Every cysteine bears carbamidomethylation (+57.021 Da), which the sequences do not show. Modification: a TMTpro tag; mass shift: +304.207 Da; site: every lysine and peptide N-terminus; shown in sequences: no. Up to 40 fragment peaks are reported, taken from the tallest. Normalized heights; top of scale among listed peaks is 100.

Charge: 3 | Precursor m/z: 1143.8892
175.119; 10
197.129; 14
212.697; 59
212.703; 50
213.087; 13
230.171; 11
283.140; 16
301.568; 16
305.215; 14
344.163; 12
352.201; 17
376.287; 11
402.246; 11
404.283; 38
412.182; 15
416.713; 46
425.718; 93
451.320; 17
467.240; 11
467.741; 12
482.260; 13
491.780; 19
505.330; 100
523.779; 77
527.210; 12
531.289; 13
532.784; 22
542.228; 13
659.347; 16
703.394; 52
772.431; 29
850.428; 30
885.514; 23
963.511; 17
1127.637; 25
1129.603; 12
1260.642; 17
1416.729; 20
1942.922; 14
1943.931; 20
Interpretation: VMSEM(+15.99)LTEM(+15.99)VPGQEDSSDLELLQELNR (confidence 55%); alternatively VM(+15.99)SEM(+15.99)LTEMVPGQEDSSDLELLQELNR (confidence 25%); alternatively VM(+15.99)SEMLTEM(+15.99)VPGQEDSSDLELLQELNR (confidence 10%)
Localization is not certain.
Measured neutral mass: 3428.646 Da
What each peak is (first sequence):
| m/z | ion |
|---|---|
| 175.119 | y1 |
| 283.140 | int. PGQ |
| 305.215 | whole tag |
| 344.163 | int. M(+15.99)VP |
| 376.287 | a1 |
| 402.246 | y3 |
| 404.283 | b1 |
| 412.182 | int. PGQE |
| 527.210 | int. PGQED |
| 531.289 | y4 |
| 659.347 | y5 |
| 772.431 | y6 |
| 885.514 | y7 |
| 1127.637 | y9 |
| 1416.729 | y12 |
| 1942.922 | y17 |
| 1943.931 | y17 13C |

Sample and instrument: Origin (species): Rattus norvegicus. Recorded for this sample: material: whole brain. Proteins were cut into peptides with trypsin. These are HCD spectra acquired on Orbitrap Fusion.